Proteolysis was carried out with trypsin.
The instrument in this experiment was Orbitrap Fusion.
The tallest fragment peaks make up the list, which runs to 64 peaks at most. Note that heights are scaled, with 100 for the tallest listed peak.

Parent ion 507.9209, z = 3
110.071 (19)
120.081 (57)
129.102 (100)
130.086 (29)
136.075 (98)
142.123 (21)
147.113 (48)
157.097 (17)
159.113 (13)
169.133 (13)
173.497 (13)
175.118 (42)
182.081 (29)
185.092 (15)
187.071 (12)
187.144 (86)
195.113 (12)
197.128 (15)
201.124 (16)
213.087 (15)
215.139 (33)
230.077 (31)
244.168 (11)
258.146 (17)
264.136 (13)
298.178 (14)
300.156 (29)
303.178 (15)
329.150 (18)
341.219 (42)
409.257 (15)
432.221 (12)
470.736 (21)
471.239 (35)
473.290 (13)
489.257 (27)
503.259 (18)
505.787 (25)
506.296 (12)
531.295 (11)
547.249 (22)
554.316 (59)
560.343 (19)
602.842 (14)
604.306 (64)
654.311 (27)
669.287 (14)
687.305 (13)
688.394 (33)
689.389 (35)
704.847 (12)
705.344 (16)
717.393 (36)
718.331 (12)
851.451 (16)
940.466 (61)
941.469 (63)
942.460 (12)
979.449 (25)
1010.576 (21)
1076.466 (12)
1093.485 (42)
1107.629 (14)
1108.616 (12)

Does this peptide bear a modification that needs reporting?
Yes. Modification entry: carboxymethylation on C6.

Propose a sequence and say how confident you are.
LTTINC(+58.01)EEGDKLK [high, 99%]

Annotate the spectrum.
129.10 y1-H2O+ | 187.14 a2+ | 147.11 y1+ | 1093.49 y9+ | 689.39 y6+ | 215.14 b2+ | 130.09 y1-NH3+ | 654.31 y11++ | 979.45 y8+ | 547.25 y9++ | 560.34 y5+ | 705.34 y12++ 13C | 197.13 b2-H2O+ | 298.18 b3-H2O+ | 687.31 b6-NH3+ | 1076.47 y9-NH3+ | 704.85 y12++
Probably mixed in: ADLLTAEQR (2+, m/z 508.77): 175.12 y1+ | 187.07 b2+ | 300.16 b3+ | 303.18 y2+ | 432.22 y3+ | 503.26 y4+ | 604.31 y5+ | 717.39 y6+